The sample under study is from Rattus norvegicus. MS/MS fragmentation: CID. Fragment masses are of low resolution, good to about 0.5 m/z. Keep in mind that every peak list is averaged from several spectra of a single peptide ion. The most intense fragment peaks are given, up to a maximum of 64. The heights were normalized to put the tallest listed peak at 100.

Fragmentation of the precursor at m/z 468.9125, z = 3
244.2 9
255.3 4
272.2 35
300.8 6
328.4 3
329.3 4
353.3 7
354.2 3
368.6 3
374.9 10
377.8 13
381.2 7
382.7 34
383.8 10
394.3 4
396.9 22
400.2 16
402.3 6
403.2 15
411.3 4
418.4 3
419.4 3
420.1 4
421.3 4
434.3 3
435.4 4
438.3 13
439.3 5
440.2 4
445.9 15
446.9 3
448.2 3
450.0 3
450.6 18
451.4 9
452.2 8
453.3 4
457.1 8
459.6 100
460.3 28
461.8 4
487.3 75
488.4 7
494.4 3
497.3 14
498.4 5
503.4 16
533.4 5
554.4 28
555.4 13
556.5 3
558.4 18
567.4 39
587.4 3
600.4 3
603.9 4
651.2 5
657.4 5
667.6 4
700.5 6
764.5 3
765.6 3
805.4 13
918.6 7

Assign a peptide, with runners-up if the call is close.
TPHLDSPGISQPR
Match confidence: 0.99

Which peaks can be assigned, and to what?
244.2 (y4++), 272.2 (y2), 329.3 (y6++), 374.9 (b7++), 377.8 (y7++), 400.2 (y3), 403.2 (b8++ or y11+++), 459.6 (b9++), 487.3 (y4), 488.4 (y4 isotope), 503.4 (b10++), 558.4 (b11-H2O++), 567.4 (b11++), 600.4 (y5), 603.9 (y11++), 651.2 (b6), 657.4 (y6), 805.4 (b8), 918.6 (b9)

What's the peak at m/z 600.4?
The ion at m/z 600.4 is y5, corresponding to the last 5 residues (ISQPR), charge 1+.

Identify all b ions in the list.
b6, b7, b8, b9, b10 and b11.